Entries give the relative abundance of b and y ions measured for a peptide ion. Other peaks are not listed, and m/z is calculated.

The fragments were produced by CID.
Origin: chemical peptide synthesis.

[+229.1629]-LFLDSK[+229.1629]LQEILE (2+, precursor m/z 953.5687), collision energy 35
343.254:30 b1+
490.323:90 b2+
581.865:60 b6++
603.407:80 b3+
631.330:20 y5+
638.407:80 b7++
652.369:10 y9++
702.437:230 b8++
708.911:50 y10++
718.434:410 b4+
744.414:40 y6+
766.958:779 b9++
782.445:20 y11++
805.466:40 b5+
823.500:999 b10++
880.042:879 b11++
1101.672:30 y7+
1162.724:50 b6+
1188.704:260 y8+
1275.808:50 b7+
1303.731:70 y9+
1403.866:20 b8+
1416.815:40 y10+
1532.909:20 b9+
1563.883:20 y11+

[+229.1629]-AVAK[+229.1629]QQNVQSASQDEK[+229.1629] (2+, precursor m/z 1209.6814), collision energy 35
376.276:190 y1+
400.276:80 b2+
471.313:80 b3+
505.318:999 y2+
620.345:200 y3+
713.433:50 b9++
731.870:50 y11++
748.404:100 y4+
756.949:40 b10++
792.467:50 b11++
828.571:390 b4+
835.436:420 y5+
835.983:150 b12++
900.012:60 b13++
906.473:260 y6+
956.629:360 b5+
957.526:569 b14++
974.529:260 y13++
993.505:619 y7+
1010.047:280 y14++
1022.047:230 b15++
1059.581:470 y15++
1084.688:340 b6+
1121.564:440 y8+
1198.731:190 b7+
1220.632:130 y9+
1297.799:589 b8+
1334.675:340 y10+
1425.858:539 b9+
1462.734:250 y11+
1512.890:190 b10+
1583.927:340 b11+
1590.792:210 y12+
1670.959:110 b12+
1799.018:140 b13+
1914.045:709 b14+
1948.050:50 y13+

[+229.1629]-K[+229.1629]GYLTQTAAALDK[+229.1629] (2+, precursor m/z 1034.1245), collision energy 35
376.276:669 y1+
491.303:150 y2+
574.330:60 y9++
575.355:20 b6++
587.428:170 b1+
604.387:150 y3+
625.879:30 b7++
630.872:20 y10++
644.450:60 b2+
661.398:80 b8++
675.424:170 y4+
696.916:120 b9++
712.403:10 y11++
732.435:180 b10++
746.461:160 y5+
788.977:20 b11++
807.513:150 b3+
817.498:90 y6+
846.490:300 b12++
918.546:110 y7+
920.597:170 b4+
1021.645:40 b5+
1046.604:60 y8+
1147.652:140 y9+
1149.703:110 b6+
1250.751:110 b7+
1260.736:120 y10+
1321.788:140 b8+
1392.825:200 b9+
1423.799:50 y11+
1463.862:190 b10+
1480.821:290 y12+
1576.946:170 b11+
1691.973:999 b12+